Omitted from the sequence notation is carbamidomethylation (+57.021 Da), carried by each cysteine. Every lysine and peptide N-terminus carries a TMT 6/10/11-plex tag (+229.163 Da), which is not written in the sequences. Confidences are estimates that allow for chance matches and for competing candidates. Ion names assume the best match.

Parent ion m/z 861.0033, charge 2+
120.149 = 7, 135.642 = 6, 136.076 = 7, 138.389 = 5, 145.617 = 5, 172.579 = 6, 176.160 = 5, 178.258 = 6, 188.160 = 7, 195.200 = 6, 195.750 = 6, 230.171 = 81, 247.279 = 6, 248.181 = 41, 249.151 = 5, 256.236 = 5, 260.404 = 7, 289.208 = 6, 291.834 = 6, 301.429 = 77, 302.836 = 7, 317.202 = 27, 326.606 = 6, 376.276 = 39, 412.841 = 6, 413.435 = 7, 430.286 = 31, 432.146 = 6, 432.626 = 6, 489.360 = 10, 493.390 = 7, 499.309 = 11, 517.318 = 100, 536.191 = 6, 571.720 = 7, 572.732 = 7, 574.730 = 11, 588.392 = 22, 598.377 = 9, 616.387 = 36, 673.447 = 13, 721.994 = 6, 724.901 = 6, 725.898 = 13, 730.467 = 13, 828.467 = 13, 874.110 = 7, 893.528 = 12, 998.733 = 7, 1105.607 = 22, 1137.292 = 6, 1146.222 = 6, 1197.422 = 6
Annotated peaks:
y1 376.276
y2 489.360
y4 673.447
y5 730.467
y6 893.528
y8 1105.607
b1 317.202
b2 430.286
b3 517.318
b4 616.387
b6 828.467
b3-H2O 499.309
b4-H2O 598.377
a1 289.208
a4 588.392
Imm-Y 136.076
whole tag 230.171
Proposed peptide: SLSVPDYGPSLK (prob. 99%)
Error: +6.3 ppm | Matched intensity: 57% | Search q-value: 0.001 | Source protein: TBC1 domain family, member 14 (Tbc1d14, G3UVU5) | Observed mass: 1719.992 Da | Residues the ladder does not order: P5-D6, P9-S10

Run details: In terms of species, the sample is from Mus musculus. Experimental condition: run type: fraction series; material: hippocampus; time: 12 months of age; extract: RIPA-insoluble fraction (8 M urea, 2% SDS); tmt mix: wild type and N40K transgenic; fraction: 15. The digest was prepared with trypsin. The spectra come from Q Exactive HF, and fragmentation was by HCD.